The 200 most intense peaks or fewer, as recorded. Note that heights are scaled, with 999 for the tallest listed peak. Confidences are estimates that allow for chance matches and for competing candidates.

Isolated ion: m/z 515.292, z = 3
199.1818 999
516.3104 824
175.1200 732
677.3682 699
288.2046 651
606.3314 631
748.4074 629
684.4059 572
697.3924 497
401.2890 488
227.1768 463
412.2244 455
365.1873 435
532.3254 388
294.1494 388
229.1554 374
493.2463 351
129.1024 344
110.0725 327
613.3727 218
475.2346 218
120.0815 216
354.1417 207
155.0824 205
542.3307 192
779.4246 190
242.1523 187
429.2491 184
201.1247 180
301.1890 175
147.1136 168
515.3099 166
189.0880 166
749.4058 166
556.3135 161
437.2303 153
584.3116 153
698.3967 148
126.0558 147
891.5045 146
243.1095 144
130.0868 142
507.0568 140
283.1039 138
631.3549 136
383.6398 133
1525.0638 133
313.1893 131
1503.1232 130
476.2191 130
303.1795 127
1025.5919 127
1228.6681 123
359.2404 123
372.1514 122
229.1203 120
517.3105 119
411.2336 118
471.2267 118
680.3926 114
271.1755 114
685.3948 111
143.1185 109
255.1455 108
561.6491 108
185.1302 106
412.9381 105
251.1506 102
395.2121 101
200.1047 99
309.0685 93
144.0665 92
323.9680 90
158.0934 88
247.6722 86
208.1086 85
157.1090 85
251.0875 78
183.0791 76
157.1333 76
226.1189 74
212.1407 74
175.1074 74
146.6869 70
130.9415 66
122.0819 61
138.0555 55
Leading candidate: IIVEGGGAVAALQAM[Oxidation]K
Estimated confidence: firm
Modified residues: oxidation on M15
Formula: C67H118N18O21S
Calculated mass: 1542.8440 Da
Source protein: Armadillo repeat-containing protein 6 (ARMC6, Q6NXE6)
Location: 407-422
Organism: Homo sapiens
Stretches of unproven order: V3-A8
Marked peaks: y1-H2O = 129.1024, y1-NH3 = 130.0868, y1 = 147.1136, a2 = 199.1818, b2 = 227.1768, internal-AVA = 242.1523, internal-GGGA = 243.1095, y2 = 294.1494, y3-CH4SO = 301.1890, internal-ALQ = 313.1893, y3 = 365.1873, y4-CH4SO = 429.2491, y4-H2O = 475.2346, y4-NH3 = 476.2191, y4 = 493.2463, y5-CH4SO = 542.3307, y5 = 606.3314, y6-CH4SO = 613.3727, y6 = 677.3682, y7-CH4SO = 684.4059, b8 = 697.3924, b8 13C = 698.3967, y7 = 748.4074, y7 13C = 749.4058

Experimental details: Sample organism: Homo sapiens. Proteins were subjected to digestion with trypsin. Dissociation method: HCD.